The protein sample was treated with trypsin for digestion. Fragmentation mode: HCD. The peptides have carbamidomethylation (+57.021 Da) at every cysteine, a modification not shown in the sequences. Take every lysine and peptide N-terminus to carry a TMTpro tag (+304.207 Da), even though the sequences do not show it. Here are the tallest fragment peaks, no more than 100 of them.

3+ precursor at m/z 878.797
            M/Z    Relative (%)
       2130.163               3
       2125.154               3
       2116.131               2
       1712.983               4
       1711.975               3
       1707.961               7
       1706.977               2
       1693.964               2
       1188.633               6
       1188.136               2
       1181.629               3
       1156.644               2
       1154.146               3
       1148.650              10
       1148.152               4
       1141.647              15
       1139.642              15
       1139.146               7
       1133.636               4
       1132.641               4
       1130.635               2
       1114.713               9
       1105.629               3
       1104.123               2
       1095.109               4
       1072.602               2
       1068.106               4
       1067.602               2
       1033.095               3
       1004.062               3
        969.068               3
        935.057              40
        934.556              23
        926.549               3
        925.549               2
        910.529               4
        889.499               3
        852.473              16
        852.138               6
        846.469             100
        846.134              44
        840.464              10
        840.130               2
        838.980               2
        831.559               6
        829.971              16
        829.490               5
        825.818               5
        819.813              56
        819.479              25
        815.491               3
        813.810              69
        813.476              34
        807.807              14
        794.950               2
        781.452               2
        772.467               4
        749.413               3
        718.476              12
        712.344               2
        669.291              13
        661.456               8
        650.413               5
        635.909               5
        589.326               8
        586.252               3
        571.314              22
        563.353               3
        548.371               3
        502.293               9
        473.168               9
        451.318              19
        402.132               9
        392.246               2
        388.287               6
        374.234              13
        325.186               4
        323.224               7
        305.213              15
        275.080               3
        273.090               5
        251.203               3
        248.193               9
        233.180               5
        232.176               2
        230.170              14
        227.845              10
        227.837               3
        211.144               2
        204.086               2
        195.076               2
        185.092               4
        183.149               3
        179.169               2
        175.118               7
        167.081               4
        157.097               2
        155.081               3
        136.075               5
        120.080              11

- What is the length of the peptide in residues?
  Residues: 17.

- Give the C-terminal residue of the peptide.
  Lysine, K.

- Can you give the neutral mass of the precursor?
  2633.369 Da, where the mass equals 3 times (m/z − 1.00728).

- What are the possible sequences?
  S[Phospho]QS[Phospho]PINCIRPSVLGPLK (0.99)

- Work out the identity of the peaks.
  305.213 -> tag ion | 451.318 -> y1 | 502.293 -> b2-H3PO4 | 635.909 -> y9++ | 661.456 -> y3 | 669.291 -> b3-H3PO4 | 718.476 -> y4 | 772.467 -> y11++ | 829.490 -> y12++ | 831.559 -> y5 | 846.134 -> p-H3PO4+++ | 846.469 -> p-H3PO4+++ M+1 | 925.549 -> y14-H2O++ | 934.556 -> y14++ | 935.057 -> y14++ M+1 | 969.068 -> y15-H3PO4++ | 1033.095 -> y16-H3PO4++ | 1114.713 -> y8